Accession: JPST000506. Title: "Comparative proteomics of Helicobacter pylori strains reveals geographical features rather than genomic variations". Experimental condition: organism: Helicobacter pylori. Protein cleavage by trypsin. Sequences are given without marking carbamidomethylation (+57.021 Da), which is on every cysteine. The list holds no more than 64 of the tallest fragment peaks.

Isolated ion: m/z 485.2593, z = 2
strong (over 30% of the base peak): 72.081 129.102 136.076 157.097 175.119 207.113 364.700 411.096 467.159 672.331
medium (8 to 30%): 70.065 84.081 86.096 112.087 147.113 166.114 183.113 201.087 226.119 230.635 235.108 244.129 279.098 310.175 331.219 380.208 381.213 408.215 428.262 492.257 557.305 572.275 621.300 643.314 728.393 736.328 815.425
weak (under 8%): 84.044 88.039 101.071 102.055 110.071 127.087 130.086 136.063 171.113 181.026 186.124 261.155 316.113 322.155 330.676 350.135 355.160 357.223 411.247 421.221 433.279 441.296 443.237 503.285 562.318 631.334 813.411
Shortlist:
1. [-17.0265]-QVVAEERR	99%
Modifications: cyclisation to pyroglutamate on the N-terminus | Error: +0.1 ppm | Explained intensity: 21% | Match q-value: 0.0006 | Source protein: Zinc protease PqqE (pqqE, O25656) | Position in protein: 153-160 | Protein's organism: Helicobacter pylori | Order not shown by the fragments: Q1-V2
What each peak is:
72.081  immonium V
84.044  a1
101.071  immonium Q
102.055  immonium E
112.087  immonium R-NH3
175.119  y1
183.113  a2
310.175  b3
330.676  y5++
331.219  y2
380.208  y6++
381.213  b4
443.237  y3-NH3
572.275  y4-NH3
643.314  y5-NH3